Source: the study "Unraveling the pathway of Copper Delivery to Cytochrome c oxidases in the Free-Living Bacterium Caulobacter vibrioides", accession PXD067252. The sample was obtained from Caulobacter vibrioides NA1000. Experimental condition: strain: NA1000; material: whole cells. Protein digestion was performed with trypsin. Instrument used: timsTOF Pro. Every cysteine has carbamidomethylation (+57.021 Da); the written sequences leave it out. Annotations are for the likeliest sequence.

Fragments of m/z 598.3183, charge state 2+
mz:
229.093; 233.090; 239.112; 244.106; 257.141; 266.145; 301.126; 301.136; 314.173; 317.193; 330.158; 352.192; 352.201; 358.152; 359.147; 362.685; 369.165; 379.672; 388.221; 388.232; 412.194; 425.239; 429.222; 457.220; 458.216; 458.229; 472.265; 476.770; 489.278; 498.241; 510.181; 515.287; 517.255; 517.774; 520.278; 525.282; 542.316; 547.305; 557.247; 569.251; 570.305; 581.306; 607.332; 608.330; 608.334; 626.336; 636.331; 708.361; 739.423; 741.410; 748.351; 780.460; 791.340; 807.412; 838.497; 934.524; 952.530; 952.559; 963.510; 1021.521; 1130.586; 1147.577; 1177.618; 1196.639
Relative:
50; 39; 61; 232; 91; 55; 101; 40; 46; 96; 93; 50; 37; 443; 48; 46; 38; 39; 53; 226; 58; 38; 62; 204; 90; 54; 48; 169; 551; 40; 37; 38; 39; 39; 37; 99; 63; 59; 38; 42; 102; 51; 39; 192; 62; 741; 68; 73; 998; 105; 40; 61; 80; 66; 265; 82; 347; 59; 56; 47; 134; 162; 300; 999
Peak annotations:
239.112	int(HT)
244.106	b2
317.193	y3
330.158	a3
352.201	int(LHT)
358.152	b3
388.232	y4
429.222	a4
457.220	b4
476.770	y9^2
489.278	y5
570.305	b5
608.330	y6-H2O
626.336	y6
739.423	y7
838.497	y8
934.524	y9-H2O
952.530	y9
1021.521	b10
Leading candidate: GWNVLHTAAAR [99%]
Explained intensity: 56% | Species: Caulobacter vibrioides | Measured neutral mass: 1194.622 Da | Cleavage: one end was not made by the enzyme | Order not fixed by the main ion series: G1-W2